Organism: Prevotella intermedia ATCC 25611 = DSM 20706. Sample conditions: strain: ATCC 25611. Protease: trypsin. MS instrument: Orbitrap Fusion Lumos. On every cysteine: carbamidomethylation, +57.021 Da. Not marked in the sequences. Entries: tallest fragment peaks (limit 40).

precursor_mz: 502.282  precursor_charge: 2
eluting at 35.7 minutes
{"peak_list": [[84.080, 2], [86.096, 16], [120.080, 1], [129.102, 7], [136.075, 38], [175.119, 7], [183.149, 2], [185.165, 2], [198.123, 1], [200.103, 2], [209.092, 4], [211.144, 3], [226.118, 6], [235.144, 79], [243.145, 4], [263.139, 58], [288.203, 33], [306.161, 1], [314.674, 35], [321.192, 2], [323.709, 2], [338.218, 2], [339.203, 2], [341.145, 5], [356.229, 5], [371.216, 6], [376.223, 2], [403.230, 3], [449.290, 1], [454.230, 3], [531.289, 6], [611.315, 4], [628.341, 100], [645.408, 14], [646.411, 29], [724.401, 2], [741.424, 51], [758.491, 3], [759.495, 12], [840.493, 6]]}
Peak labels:
  86.096 imm(L/I)
  136.075 imm(Y)
  175.119 y1
  183.149 int(LP-CO)
  198.123 int(PQ-CO)
  211.144 int(LP)
  226.118 int(PQ)
  235.144 a2
  263.139 b2
  288.203 y2
  306.161 y5-NH3²⁺
  314.674 y5²⁺
  339.203 int(LPQ)
  341.145 int(PQD)
  371.216 y6²⁺
  376.223 b3
  403.230 y3
  454.230 int(LPQD)
  531.289 y4
  611.315 y5-NH3
  628.341 y5
  724.401 y6-NH3
  741.424 y6
  840.493 y7
Peptide call: YVLPQDLR
Conf.: firm
Modifications: none
Molecular formula: C46H74N12O13
Calculated monoisotopic mass: 1002.5498 Da
Intensity explained: 84%
Bonds covered: 7 of 7
Measured neutral mass: 1002.549 Da
Order taken from the database: none